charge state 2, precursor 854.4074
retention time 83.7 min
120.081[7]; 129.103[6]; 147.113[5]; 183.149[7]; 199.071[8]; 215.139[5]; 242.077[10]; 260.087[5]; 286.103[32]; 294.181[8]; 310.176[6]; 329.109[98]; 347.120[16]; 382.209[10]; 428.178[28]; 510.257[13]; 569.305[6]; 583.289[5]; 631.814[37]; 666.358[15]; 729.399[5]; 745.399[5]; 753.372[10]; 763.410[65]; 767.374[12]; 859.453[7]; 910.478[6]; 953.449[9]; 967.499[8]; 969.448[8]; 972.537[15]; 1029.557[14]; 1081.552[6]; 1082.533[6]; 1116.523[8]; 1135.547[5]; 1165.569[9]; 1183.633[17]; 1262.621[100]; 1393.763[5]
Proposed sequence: (+43.01)-SESVPPVTDWAWYK, 99%
Modifications: carbamylation on the N-terminus | Formula: C80H110N18O24 | Theoretical neutral mass: 1706.7940 Da | Precursor error: +3.6 ppm | Intensity explained: 56% | Cleavages seen: 8 of 13 | Source protein: Basigin (BSG, P35613) | Location: 244-257 | Species: Homo sapiens
Fragment annotation: y10 (1262.621) | b3-H2O (329.109) | y10++ (631.814) | b4-H2O (428.178) | b3 (347.120) | PPVTD internal (510.257) | b2-H2O (242.077) | y5 (753.372) | y9 (1165.569) | y7 (969.448) | VPP internal (294.181) | y1-H2O (129.103) | y2 (310.176) | b2 (260.087) | y9++ (583.289) | y1 (147.113)
Probably co-isolated: QMLVPHGLLGPGPIANGFPPGGPGGPK (3+, m/z 854.80): y7 (569.305) | y8 (666.358) | y9 (763.410) | y10 (910.478) | y11 (967.499)

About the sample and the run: The origin of the sample is Homo sapiens. Sample conditions: strain: U2OS; treatment: hydroxyurea; time: 24 h; extract: His10-SUMO-2 conjugate purification (denaturing). The sample was digested using trypsin. For these spectra the fragmentation method was HCD.